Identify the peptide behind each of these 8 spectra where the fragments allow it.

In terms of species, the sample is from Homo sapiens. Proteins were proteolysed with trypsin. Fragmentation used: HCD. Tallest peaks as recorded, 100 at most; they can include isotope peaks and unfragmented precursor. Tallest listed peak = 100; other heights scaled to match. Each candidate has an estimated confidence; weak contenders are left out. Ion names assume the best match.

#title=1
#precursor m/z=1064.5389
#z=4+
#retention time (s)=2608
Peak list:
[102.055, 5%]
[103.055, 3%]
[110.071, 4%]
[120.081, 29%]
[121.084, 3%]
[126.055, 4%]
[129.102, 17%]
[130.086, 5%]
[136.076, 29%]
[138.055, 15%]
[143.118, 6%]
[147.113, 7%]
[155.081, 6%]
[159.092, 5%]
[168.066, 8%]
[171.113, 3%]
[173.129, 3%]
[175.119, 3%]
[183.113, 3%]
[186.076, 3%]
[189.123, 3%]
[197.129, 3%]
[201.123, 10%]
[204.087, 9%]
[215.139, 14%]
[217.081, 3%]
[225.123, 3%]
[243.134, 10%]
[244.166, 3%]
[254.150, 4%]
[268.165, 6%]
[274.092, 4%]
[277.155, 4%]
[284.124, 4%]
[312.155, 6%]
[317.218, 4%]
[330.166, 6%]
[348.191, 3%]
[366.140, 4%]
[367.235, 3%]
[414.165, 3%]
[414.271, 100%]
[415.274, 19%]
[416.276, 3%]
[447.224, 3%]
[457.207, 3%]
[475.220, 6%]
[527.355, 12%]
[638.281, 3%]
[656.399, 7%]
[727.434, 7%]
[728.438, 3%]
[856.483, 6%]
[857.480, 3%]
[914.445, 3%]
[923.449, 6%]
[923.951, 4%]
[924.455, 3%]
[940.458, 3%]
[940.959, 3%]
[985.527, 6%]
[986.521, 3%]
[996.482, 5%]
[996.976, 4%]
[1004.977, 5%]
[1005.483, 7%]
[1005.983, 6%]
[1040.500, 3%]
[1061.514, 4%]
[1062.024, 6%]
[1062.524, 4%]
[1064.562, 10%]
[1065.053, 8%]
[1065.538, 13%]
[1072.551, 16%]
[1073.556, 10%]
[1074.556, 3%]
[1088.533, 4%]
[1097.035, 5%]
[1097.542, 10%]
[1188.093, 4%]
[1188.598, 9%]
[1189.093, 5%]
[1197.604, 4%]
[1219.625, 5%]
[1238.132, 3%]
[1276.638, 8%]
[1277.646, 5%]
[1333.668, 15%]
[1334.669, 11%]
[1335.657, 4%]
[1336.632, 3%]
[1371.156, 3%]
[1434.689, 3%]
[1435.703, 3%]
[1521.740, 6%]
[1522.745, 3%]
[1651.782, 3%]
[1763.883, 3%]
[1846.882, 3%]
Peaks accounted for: 102.055 a1; 120.081 imm. F; 121.084 imm. F isotope; 129.102 y1-H2O; 130.086 y1-NH3; 136.076 imm. Y; 143.118 int AV-CO; 147.113 y1; 155.081 int PG; 171.113 int AV; 173.129 int LS-CO; 183.113 int LS-H2O; 201.123 int LS; 215.139 a2; 217.081 int ES; 225.123 b2-H2O; 243.134 b2; 268.165 int IPG; 277.155 int YL; 312.155 b3-H2O; 317.218 y3; 330.166 b3; 348.191 int YIA; 414.165 int SYY; 414.271 y4; 415.274 y4 isotope; 416.276 y4 2nd isotope; 457.207 int DLNN; 475.220 b4-H2O; 527.355 y5; 638.281 b5-H2O; 656.399 y6; 727.434 y7; 728.438 y7 isotope; 856.483 y8; 857.480 y8 isotope; 914.445 b15-H2O²⁺; 923.449 b15²⁺; 923.951 b15²⁺ isotope; 924.455 b15²⁺ 2nd isotope; 985.527 y9; 986.521 y9 isotope; 996.482 b16-NH3²⁺; 996.976 b16-NH3²⁺ isotope; 1004.977 b16²⁺; 1005.483 b16²⁺ isotope; 1005.983 b16²⁺ 2nd isotope; 1061.514 b17²⁺; 1062.024 b17²⁺ isotope; 1062.524 b17²⁺ 2nd isotope; 1072.551 y10; 1073.556 y10 isotope; 1074.556 y10 2nd isotope; 1088.533 b18-NH3²⁺; 1097.035 b18²⁺; 1097.542 b18²⁺ isotope; 1188.093 b20-H2O²⁺; 1188.598 b20-NH3²⁺; 1189.093 b20-NH3²⁺ isotope; 1219.625 y11; 1238.132 b21-NH3²⁺; 1276.638 y12; 1277.646 y12 isotope; 1333.668 y13; 1334.669 y13 isotope; 1521.740 y15; 1522.745 y15 isotope; 1763.883 y17
Sequence: ELSYYSLEDLNNKYLYIAVTVIESTGGFSEEAEIPGIK
Confidence in the match: 99%
Alternative assignments: none
Elemental formula: C194H296N42O65
Bonds covered: 20 of 37
Protein: Complement C5 (C5, P01031)
Position in protein: 309-346

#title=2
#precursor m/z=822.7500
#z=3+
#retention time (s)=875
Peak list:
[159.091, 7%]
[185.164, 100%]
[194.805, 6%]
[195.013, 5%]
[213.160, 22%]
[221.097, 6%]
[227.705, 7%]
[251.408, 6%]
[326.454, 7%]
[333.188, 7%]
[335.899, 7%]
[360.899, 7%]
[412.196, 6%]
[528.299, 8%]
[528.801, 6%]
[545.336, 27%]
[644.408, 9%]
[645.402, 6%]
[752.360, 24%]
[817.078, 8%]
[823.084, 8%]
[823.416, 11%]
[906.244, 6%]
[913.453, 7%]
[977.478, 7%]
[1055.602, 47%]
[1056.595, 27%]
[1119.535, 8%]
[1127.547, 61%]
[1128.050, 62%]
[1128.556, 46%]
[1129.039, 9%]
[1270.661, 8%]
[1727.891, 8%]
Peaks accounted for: 159.091 imm. W; 185.164 a2; 213.160 b2; 333.188 y3; 412.196 int QPW; 528.299 y9²⁺; 528.801 y9²⁺ isotope; 545.336 y5; 644.408 y6; 817.078 parent-NH3³⁺; 977.478 y16²⁺; 1055.602 y9; 1127.547 y19²⁺; 1128.050 y19²⁺ isotope; 1128.556 y19²⁺ 2nd isotope
Sequence: IVGGWEC(cam)EKHSQPWQVLVASR
Confidence in the match: 90%
Alternative assignments: none
Elemental formula: C110H168N32O31S
Bonds covered: 6 of 20
Protein: Prostate-specific antigen (KLK3, P07288)
Position in protein: 25-45

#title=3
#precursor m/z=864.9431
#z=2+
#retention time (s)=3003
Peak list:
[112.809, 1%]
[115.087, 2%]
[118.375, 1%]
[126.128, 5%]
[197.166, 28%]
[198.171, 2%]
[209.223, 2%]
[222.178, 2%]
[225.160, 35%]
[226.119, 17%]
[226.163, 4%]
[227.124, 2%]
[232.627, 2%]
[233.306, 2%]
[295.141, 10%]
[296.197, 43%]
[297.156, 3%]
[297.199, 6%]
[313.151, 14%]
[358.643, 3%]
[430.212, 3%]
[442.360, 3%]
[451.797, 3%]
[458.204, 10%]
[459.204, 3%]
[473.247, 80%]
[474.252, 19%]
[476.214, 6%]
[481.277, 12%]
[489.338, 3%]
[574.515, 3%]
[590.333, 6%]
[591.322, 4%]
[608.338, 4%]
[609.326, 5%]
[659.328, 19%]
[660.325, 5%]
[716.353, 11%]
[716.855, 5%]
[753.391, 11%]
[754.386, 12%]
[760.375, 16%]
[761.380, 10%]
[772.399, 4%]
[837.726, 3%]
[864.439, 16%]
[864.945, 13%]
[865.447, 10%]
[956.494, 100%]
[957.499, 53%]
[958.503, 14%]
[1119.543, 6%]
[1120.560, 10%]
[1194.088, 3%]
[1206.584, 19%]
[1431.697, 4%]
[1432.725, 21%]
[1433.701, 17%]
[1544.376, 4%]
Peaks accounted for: 226.119 int PQ; 227.124 int PQ isotope; 295.141 int PQS-H2O; 297.156 int APQ; 313.151 int PQS; 473.247 y5; 474.252 y5 isotope; 476.214 int PQSY; 659.328 y6; 660.325 y6 isotope; 716.353 y13²⁺; 716.855 y13²⁺ isotope; 760.375 y7; 761.380 y7 isotope; 956.494 y9; 957.499 y9 isotope; 958.503 y9 2nd isotope; 1119.543 y10; 1206.584 y11; 1431.697 y13
Sequence: (ac)-LAAPQSYPVTWPGSGR
Confidence in the match: 90%
Alternative assignments: none
Elemental formula: C79H117N21O23
Bonds covered: 7 of 15
Protein: Protein FAM163A (FAM163A, Q96GL9)
Position in protein: 139-154

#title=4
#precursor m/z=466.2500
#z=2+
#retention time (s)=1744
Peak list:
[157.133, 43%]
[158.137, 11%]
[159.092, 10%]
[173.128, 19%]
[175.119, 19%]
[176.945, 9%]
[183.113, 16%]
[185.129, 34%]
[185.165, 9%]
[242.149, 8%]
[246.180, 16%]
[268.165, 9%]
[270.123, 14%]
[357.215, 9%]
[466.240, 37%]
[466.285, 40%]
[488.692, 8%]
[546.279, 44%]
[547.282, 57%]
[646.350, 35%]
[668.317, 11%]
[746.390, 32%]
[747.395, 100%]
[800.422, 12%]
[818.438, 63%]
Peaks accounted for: 157.133 a2; 158.137 a2 isotope; 159.092 imm. W; 175.119 y1; 185.129 b2; 268.165 b3-H2O; 546.279 y4; 547.282 y4 isotope; 746.390 y6; 747.395 y6 isotope
Sequence: LATVNWAR via the M+1 peak
Confidence in the match: 90%
Alternative assignments: none
Elemental formula: C42H67N13O11
Bonds covered: 3 of 7
Protein: Zinc finger protein-like 1 (ZFPL1, O95159)
Position in protein: 122-129

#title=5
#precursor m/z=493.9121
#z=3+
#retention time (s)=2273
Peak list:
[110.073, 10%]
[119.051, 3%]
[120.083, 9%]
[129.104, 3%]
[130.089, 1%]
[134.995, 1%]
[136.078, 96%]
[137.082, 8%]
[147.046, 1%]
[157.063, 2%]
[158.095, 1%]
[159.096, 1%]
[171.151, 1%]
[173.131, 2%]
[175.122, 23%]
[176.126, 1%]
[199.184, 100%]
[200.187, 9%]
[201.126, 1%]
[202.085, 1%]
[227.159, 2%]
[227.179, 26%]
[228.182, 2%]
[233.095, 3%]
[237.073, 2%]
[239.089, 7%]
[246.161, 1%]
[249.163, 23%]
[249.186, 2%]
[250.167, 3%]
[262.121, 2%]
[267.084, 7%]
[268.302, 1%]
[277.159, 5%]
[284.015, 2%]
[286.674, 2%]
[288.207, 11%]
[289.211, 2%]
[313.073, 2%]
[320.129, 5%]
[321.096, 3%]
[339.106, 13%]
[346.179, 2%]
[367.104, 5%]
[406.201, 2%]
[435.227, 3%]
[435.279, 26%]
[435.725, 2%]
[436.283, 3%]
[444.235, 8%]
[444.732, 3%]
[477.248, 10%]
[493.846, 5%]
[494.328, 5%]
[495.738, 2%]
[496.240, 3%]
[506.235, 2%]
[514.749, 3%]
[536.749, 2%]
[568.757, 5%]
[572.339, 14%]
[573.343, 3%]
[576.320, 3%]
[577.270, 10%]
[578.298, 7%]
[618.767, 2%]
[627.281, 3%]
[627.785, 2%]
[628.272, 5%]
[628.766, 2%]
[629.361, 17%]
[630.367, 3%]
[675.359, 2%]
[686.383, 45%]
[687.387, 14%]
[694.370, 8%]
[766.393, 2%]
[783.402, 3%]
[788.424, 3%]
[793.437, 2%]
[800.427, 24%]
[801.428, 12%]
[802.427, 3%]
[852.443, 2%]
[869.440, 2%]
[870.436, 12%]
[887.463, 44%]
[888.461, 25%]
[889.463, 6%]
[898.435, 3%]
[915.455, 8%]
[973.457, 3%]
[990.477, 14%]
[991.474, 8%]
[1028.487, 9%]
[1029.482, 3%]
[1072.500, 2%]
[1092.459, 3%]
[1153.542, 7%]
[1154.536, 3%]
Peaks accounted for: 110.073 imm. H; 120.083 imm. F; 129.104 a1; 136.078 imm. Y; 137.082 imm. Y isotope; 158.095 y1-NH3; 175.122 y1; 176.126 y1 isotope; 202.085 int SN; 249.163 int LY-CO; 250.167 int LY-CO isotope; 277.159 int LY; 286.674 y4²⁺; 288.207 y2; 289.211 y2 isotope; 435.227 y8-H2O²⁺; 435.279 y3; 435.725 y8-H2O²⁺ isotope; 436.283 y3 isotope; 444.235 y8²⁺; 444.732 y8²⁺ isotope; 572.339 y4; 573.343 y4 isotope; 629.361 y5; 630.367 y5 isotope; 686.383 y6; 687.387 y6 isotope; 783.402 y7-NH3; 800.427 y7; 801.428 y7 isotope; 802.427 y7 2nd isotope; 870.436 y8-NH3; 887.463 y8; 888.461 y8 isotope; 889.463 y8 2nd isotope
Sequence: (carb)-LLYC(cam)SNGGHFLR
Confidence in the match: 99%
Alternative assignments: none
Elemental formula: C65H98N20O18S
Bonds covered: 8 of 11
Protein: Fibroblast growth factor 1 (FGF1, P05230)
Position in protein: 28-39

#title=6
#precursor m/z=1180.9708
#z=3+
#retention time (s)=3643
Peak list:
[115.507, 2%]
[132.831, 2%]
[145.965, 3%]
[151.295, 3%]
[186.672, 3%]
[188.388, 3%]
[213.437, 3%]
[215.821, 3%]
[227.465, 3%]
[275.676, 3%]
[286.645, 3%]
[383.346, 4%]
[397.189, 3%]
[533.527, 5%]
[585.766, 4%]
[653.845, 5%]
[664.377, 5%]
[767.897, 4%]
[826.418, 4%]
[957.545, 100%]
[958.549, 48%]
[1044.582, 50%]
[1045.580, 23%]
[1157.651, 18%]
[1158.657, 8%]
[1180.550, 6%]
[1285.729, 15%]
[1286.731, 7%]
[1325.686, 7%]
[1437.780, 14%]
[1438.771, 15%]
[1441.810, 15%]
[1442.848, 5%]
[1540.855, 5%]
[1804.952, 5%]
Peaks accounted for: 664.377 y5; 826.418 b8-H2O; 957.545 y8; 958.549 y8 isotope; 1044.582 y9; 1045.580 y9 isotope; 1157.651 y10; 1158.657 y10 isotope; 1285.729 y11; 1286.731 y11 isotope; 1325.686 b13-NH3; 1437.780 b14-H2O; 1438.771 b14-NH3; 1441.810 y13; 1540.855 y14
Sequence: M(ox)QPVTIASLQASVLPMVSMVGVQLSPPVTFQLR
Confidence in the match: 45%
Alternative assignments: MQPVTIASLQASVLPM(ox)VSMVGVQLSPPVTFQLR (confidence 10%); MQPVTIASLQASVLPMVSM(ox)VGVQLSPPVTFQLR (confidence 5%)

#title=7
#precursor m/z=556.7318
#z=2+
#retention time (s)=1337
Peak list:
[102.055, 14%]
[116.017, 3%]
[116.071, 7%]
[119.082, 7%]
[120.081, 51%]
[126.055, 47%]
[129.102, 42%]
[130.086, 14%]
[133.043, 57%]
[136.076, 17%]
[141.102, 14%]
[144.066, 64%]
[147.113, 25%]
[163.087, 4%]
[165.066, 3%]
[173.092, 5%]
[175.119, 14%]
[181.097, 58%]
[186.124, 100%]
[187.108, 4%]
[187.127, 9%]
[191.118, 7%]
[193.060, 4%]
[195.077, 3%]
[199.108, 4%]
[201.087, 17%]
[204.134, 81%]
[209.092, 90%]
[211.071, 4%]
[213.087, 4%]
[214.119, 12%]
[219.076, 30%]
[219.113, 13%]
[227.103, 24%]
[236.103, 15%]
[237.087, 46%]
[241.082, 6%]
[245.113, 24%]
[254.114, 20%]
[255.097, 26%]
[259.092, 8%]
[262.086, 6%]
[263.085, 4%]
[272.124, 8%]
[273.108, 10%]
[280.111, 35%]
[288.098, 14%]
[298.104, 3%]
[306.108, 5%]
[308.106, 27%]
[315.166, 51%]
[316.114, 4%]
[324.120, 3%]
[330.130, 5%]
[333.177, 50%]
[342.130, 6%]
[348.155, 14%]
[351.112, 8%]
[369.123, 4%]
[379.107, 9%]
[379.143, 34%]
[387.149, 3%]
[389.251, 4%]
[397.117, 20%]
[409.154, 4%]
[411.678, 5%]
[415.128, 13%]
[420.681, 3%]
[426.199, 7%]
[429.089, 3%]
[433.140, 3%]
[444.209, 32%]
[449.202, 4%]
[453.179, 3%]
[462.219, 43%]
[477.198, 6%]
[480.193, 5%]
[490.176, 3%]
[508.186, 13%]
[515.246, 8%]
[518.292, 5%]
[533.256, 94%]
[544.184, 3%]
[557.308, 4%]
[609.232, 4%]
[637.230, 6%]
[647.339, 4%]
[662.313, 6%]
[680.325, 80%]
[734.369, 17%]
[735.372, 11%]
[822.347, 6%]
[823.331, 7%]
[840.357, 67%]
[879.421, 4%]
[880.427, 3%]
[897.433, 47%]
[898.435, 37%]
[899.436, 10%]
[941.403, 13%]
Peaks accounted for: 102.055 imm. E; 120.081 imm. F; 129.102 y1-H2O; 130.086 y1-NH3; 133.043 imm. C(cam); 144.066 a1; 147.113 y1; 173.092 int AE-CO; 186.124 y2-H2O; 187.108 y2-NH3; 187.127 y2-H2O isotope; 191.118 int FA-CO; 201.087 int AE; 204.134 y2; 219.113 int FA; 241.082 int EE-H2O; 245.113 a2; 255.097 b2-H2O; 259.092 int EE; 262.086 int TC(cam); 273.108 b2; 280.111 int C(cam)F-CO; 298.104 int EEG-H2O; 308.106 int C(cam)F; 315.166 y3-H2O; 316.114 int EEG; 330.130 int AEE; 333.177 y3; 348.155 int FAE; 379.143 int C(cam)FA; 387.149 int AEEG; 409.154 int TC(cam)F; 411.678 y7-H2O²⁺; 415.128 b3-H2O; 420.681 y7²⁺; 433.140 b3; 444.209 y4-H2O; 462.219 y4; 477.198 int FAEE; 480.193 int TC(cam)FA; 508.186 int C(cam)FAE; 515.246 y5-H2O; 533.256 y5; 662.313 y6-H2O; 680.325 y6; 822.347 y7-H2O; 823.331 y7-NH3; 840.357 y7; 941.403 y8
Sequence: (ac)-ETC(cam)FAEEGK
Confidence in the match: 99%
Alternative assignments: none
Elemental formula: C46H69N11O19S
Bonds covered: 8 of 8
Protein: Albumin (ALB, P02768)
Position in protein: 589-597

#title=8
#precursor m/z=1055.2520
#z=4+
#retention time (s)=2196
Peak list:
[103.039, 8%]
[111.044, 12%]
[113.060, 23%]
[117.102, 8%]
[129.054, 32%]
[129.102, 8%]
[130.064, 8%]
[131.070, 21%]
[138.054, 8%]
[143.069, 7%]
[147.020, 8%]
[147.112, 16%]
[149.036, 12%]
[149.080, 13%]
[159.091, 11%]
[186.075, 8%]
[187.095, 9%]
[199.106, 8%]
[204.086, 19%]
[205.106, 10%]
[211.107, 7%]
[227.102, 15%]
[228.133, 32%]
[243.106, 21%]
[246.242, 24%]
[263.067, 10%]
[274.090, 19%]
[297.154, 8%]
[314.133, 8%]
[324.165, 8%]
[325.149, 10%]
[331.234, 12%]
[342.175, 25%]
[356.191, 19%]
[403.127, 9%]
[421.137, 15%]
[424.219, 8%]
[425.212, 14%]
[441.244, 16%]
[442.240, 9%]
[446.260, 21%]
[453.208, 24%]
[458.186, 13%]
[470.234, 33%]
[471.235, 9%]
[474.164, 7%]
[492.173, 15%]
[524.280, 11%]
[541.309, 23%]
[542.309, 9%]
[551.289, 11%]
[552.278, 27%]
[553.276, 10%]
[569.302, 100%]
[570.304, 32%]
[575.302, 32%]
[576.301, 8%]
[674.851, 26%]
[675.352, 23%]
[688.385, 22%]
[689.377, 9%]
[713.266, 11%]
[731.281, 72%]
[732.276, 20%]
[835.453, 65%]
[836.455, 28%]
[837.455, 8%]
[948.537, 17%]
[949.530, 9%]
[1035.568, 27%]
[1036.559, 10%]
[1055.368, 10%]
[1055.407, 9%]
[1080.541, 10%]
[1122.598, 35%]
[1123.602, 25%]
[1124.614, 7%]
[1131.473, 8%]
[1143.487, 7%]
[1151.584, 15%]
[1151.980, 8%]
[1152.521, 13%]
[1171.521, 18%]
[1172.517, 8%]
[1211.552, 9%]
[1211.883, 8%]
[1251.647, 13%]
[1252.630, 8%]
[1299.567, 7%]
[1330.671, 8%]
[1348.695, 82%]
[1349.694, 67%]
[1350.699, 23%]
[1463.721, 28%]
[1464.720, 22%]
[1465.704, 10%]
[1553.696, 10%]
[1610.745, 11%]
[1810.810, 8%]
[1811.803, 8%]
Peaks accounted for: 129.102 y1-H2O; 147.112 y1; 159.091 imm. W; 199.106 int PE-CO; 211.107 b2-NH3; 227.102 int PE; 228.133 b2; 243.106 int QN; 263.067 int M(ox)D; 314.133 int PES; 331.234 y3; 342.175 int QNV; 356.191 b3; 421.137 int GTM(ox)D; 441.244 int PQSK; 442.240 a4; 446.260 y4; 453.208 b4-NH3; 458.186 int PSGTD; 470.234 b4; 471.235 b4 isotope; 541.309 a5; 542.309 a5 isotope; 551.289 b5-H2O; 552.278 b5-NH3; 569.302 b5; 570.304 b5 isotope; 575.302 y5; 576.301 y5 isotope; 674.851 y12²⁺; 675.352 y12²⁺ isotope; 688.385 y6; 835.453 y7; 836.455 y7 isotope; 837.455 y7 2nd isotope; 948.537 y8; 1035.568 y9; 1122.598 y10; 1123.602 y10 isotope; 1124.614 y10 2nd isotope; 1251.647 y11; 1299.567 b13; 1348.695 y12; 1349.694 y12 isotope; 1350.699 y12 2nd isotope; 1463.721 y13; 1464.720 y13 isotope; 1610.745 y14
Sequence: VQQNVPSGTDTGDPQSKPLGDWAAGTM(ox)DPESSIFIEDAIK
Confidence in the match: 90%
Alternative assignments: none
Elemental formula: C181H281N47O67S
Bonds covered: 18 of 39
Protein: Apolipoprotein L1 (APOL1, O14791)
Position in protein: 34-73